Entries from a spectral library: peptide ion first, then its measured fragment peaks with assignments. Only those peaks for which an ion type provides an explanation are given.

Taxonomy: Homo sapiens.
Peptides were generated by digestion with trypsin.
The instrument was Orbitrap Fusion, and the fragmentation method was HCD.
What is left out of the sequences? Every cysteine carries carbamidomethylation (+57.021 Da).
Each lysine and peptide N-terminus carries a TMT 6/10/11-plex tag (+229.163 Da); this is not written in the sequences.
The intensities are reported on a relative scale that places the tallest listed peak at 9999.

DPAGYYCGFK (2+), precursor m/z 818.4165
x=136.075 i=565 ann=imm. Y
x=230.170 i=6283 ann=whole tag
x=345.196 i=9999 ann=b1
x=376.275 i=3085 ann=y1
x=442.251 i=574 ann=b2
x=513.286 i=970 ann=b3
x=523.344 i=602 ann=y2
x=570.310 i=977 ann=b4
x=580.365 i=1687 ann=y3
x=646.320 i=828 ann=y9^2
x=705.376 i=1067 ann=a5
x=733.371 i=1890 ann=b5
x=740.397 i=2457 ann=y4
x=809.413 i=589 ann=prec-H2O^2
x=809.918 i=673 ann=prec-H2O^2 isotope
x=896.435 i=968 ann=b6
x=903.454 i=2464 ann=y5
x=1056.465 i=760 ann=b7
x=1066.523 i=1003 ann=y6
x=1123.542 i=2118 ann=y7
x=1194.576 i=609 ann=y8
x=1291.633 i=9774 ann=y9
Match confidence: confident, 99%

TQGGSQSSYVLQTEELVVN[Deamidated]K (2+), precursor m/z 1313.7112
x=230.170 i=5241 ann=whole tag
x=331.217 i=1002 ann=b1
x=376.275 i=9999 ann=y1
x=459.277 i=1226 ann=b2
x=491.303 i=3015 ann=y2
x=590.372 i=3163 ann=y3
x=660.355 i=1305 ann=b5
x=689.442 i=1288 ann=y4
x=788.409 i=2162 ann=b6
x=802.524 i=1532 ann=y5
x=875.441 i=1450 ann=b7
x=931.569 i=1004 ann=y6
x=962.474 i=1886 ann=b8
x=1107.525 i=845 ann=b9-H2O
x=1125.539 i=2814 ann=b9
x=1161.654 i=2005 ann=y8
x=1196.610 i=1042 ann=a10
x=1224.603 i=4064 ann=b10
x=1289.712 i=1390 ann=y9
x=1337.688 i=2220 ann=b11
x=1338.683 i=2224 ann=b11 isotope
x=1402.801 i=1844 ann=y10
x=1465.747 i=1529 ann=b12
x=1466.743 i=1950 ann=b12 isotope
Match confidence: confident, 99%

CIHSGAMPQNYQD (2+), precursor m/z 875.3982
x=136.076 i=708 ann=imm. Y
x=226.118 i=1715 ann=int. PQ
x=230.170 i=926 ann=whole tag
x=244.092 i=916 ann=y2-H2O
x=245.076 i=732 ann=y2-NH3
x=262.103 i=908 ann=y2
x=340.161 i=2883 ann=int. PQN
x=390.201 i=1073 ann=b1
x=406.171 i=602 ann=int. QNY
x=428.220 i=4238 ann=b6^2
x=493.741 i=2416 ann=b7^2
x=503.224 i=1415 ann=int. PQNY
x=503.285 i=1495 ann=b2
x=606.299 i=1286 ann=b9^2
x=640.344 i=2110 ann=b3
x=663.318 i=1613 ann=b10^2
x=727.375 i=1202 ann=b4
x=744.851 i=922 ann=b11^2
x=747.295 i=1084 ann=y6-NH3
x=764.321 i=1613 ann=y6
x=784.397 i=1493 ann=b5
x=827.440 i=2006 ann=a6
x=855.434 i=7941 ann=b6
x=958.480 i=2155 ann=a7
x=986.475 i=9999 ann=b7
x=1211.586 i=835 ann=b9
x=1325.627 i=745 ann=b10
Match confidence: confident, 99%